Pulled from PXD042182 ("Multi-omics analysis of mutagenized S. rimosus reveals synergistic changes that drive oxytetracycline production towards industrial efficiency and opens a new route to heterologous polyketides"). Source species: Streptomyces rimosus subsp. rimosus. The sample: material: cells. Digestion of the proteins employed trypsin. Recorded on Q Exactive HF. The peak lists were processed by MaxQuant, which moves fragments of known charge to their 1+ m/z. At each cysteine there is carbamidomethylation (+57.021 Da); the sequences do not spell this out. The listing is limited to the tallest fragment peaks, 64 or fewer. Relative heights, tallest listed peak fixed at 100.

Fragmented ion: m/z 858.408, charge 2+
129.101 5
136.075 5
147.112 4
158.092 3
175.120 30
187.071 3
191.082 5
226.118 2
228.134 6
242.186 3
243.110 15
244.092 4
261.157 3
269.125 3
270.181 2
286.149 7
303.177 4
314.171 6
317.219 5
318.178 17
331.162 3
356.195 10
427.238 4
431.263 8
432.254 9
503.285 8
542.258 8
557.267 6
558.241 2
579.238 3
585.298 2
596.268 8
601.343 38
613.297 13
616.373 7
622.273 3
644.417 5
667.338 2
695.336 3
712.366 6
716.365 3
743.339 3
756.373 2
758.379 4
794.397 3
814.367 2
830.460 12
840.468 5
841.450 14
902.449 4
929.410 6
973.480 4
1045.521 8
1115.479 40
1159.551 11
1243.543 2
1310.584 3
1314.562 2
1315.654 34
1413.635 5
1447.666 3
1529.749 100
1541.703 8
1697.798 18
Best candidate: ADVDRGEAWDQAVQR (prob. 99%)
PTMs: none
Chemical formula: C71H110N24O26
Share of listed intensity explained: 57%
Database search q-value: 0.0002
Protein match: Fatty acid oxidation complex subunit alpha (fadJ2, A0ABY3YXY3)
Protein positions: 243-257
Taxon: Streptomyces rimosus
Explained peaks: 158.092 -> y1-NH3 | 175.120 -> y1 | 187.071 -> b2 | 228.134 -> internal VQ | 244.092 -> internal DQ | 286.149 -> y2-NH3 | 303.177 -> y2 | 557.267 -> b5 | 558.241 -> b10++ | 601.343 -> y5 | 622.273 -> b11++ | 716.365 -> y6 | 743.339 -> b7 | 756.373 -> y13-H2O++ | 814.367 -> b8 | 902.449 -> y7 | 973.480 -> y8 | 1115.479 -> b10 | 1159.551 -> y10 | 1243.543 -> b11 | 1314.562 -> b12 | 1315.654 -> y11 | 1413.635 -> b13 | 1529.749 -> y13 | 1541.703 -> b14